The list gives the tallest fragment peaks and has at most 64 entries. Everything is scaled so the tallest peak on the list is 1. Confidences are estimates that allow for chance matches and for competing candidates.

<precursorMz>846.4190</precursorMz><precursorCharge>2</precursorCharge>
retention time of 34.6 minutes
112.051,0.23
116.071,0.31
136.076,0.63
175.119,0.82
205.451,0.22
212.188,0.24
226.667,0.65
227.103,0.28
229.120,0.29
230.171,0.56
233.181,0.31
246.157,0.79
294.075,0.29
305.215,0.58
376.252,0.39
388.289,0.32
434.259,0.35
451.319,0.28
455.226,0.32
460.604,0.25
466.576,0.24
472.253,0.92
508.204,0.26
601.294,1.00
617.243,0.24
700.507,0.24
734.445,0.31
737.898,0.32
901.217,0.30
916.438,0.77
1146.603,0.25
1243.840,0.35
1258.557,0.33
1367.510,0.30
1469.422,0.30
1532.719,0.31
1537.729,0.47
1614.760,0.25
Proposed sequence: [+304.2071]-ENLDSLDEPEAR
Reliability: 99%
Could also be: -
Monoisotopic mass: 1690.8334 Da; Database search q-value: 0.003; Taxon: Homo sapiens; Measured neutral mass: 1690.823 Da
Fragment assignments:
112.051,0.23 ?
116.071,0.31 ?
136.076,0.63 ?
175.119,0.82 y1+
205.451,0.22 ?
212.188,0.24 ?
226.667,0.65 ?
227.103,0.28 ?
229.120,0.29 ?
230.171,0.56 ?
233.181,0.31 ?
246.157,0.79 y2+
294.075,0.29 ?
305.215,0.58 tag ion
376.252,0.39 ?
388.289,0.32 ?
434.259,0.35 b1+
451.319,0.28 ?
455.226,0.32 y4-NH3+
460.604,0.25 ?
466.576,0.24 ?
472.253,0.92 y4+
508.204,0.26 ?
601.294,1.00 y5+
617.243,0.24 ?
700.507,0.24 ?
734.445,0.31 ?
737.898,0.32 ?
901.217,0.30 ?
916.438,0.77 y8+
1146.603,0.25 ?
1243.840,0.35 ?
1258.557,0.33 ?
1367.510,0.30 ?
1469.422,0.30 ?
1532.719,0.31 ?
1537.729,0.47 ?
1614.760,0.25 ?

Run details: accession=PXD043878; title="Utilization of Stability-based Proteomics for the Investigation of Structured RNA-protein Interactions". Sample from Homo sapiens. Sample details: strain: LNCaP; material: nuclear lysate. The protease used was trypsin. Spectra were recorded on Orbitrap Exploris 480 using HCD fragmentation.